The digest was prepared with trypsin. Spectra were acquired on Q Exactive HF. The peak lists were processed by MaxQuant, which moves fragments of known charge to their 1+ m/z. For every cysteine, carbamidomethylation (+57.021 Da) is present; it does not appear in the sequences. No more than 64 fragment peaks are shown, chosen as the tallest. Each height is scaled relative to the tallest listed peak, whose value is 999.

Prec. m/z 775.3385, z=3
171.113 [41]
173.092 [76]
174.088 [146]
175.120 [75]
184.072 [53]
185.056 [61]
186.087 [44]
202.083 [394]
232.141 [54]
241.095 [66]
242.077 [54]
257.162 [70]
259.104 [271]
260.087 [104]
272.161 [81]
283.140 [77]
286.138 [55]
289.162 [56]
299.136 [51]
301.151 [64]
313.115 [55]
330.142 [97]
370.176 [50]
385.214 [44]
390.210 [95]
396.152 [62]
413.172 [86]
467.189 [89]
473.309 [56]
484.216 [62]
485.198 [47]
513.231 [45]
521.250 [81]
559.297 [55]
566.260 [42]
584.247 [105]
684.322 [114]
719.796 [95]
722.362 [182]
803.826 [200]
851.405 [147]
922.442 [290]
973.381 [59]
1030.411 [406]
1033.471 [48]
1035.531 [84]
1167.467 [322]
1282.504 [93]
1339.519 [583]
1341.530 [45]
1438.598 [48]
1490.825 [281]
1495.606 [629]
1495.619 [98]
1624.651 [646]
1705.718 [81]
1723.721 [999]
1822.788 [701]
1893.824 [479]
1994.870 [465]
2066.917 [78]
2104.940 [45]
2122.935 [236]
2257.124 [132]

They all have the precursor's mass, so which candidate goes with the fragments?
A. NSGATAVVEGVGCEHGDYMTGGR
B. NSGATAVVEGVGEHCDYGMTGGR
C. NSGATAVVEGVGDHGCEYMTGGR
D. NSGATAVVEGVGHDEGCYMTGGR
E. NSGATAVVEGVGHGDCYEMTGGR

Pick C, NSGATAVVEGVGDHGCEYMTGGR.

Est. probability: 99%
Identified fragments: 171.11 internal-AV, 173.09 internal-AT, 174.09 a2, 175.12 y1, 184.07 b2-H2O, 185.06 b2-NH3, 202.08 b2, 232.14 y2, 241.10 b3-H2O, 242.08 b3-NH3, 259.10 b3, 272.16 internal-TAV, 286.14 internal-VEG, 289.16 y3, 301.15 internal-GATA, 313.12 b4-NH3, 330.14 b4, 390.21 y4, 484.22 b6-H2O, 485.20 b6-NH3, 521.25 y5, 684.32 y6, 719.80 y13(2+), 803.83 y15-H2O(2+), 973.38 y8, 1030.41 y9, 1033.47 y20(2+), 1167.47 y10, 1282.50 y11, 1339.52 y12, 1438.60 y13, 1495.61 y14, 1624.65 y15, 1705.72 y16-H2O, 1723.72 y16, 1822.79 y17, 1893.82 y18, 1994.87 y19, 2104.94 y21-H2O, 2122.94 y21